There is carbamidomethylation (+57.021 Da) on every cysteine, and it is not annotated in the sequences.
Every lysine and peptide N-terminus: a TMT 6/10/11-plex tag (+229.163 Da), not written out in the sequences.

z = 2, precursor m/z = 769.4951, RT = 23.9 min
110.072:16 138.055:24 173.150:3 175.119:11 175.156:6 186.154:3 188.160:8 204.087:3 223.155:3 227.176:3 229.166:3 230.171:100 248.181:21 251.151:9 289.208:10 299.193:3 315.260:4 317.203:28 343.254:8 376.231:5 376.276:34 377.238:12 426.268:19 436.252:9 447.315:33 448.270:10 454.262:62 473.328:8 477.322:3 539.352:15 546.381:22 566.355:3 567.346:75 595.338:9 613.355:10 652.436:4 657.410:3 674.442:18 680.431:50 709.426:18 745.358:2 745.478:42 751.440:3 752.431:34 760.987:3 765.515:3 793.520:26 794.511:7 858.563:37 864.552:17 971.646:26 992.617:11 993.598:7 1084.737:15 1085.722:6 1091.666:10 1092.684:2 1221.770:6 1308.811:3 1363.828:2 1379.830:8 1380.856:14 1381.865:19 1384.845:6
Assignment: SHLIIAQVAK, 99%
PTMs: only the fixed ones
Bond coverage: 9 of 9
Source protein: Biotinidase (BTD, P43251)
Protein positions: 330-339
Species: Homo sapiens
Order not fixed by the main ion series: none
What each peak is:
- 230.171: cleaved tag
- 567.346: b3+
- 454.262: b2+
- 680.431: b4+
- 745.478: y5+
- 858.563: y6+
- 376.276: y1+
- 447.315: y2+
- 317.203: b1+
- 971.646: y7+
- 793.520: b5+
- 546.381: y3+
- 426.268: a2+
- 674.442: y4+
- 864.552: b6+
- 110.072: H immonium
- 539.352: a3+
- 1084.737: y8+
- 992.617: b7+
- 289.208: a1+
- 436.252: b2-H2O+
- 251.151: int. HL
- 652.436: a4+
- 223.155: int. HL-CO
- 657.410: y4-NH3+
- 760.987: precursor-NH3++
- 227.176: int. LI
- 765.515: a5+
- 477.322: int. HLII

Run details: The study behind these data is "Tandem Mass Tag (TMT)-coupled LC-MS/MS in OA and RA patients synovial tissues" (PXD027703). The specimen is from Homo sapiens. The sample: run type: fraction series; material: synovial tissue; mixed groups: rheumatoid arthritis pools and osteoarthritis pools; extract: high pH reversed-phase peptide fraction. The peptides result from digestion with trypsin. Fragment spectra were generated by HCD and measured on Q Exactive.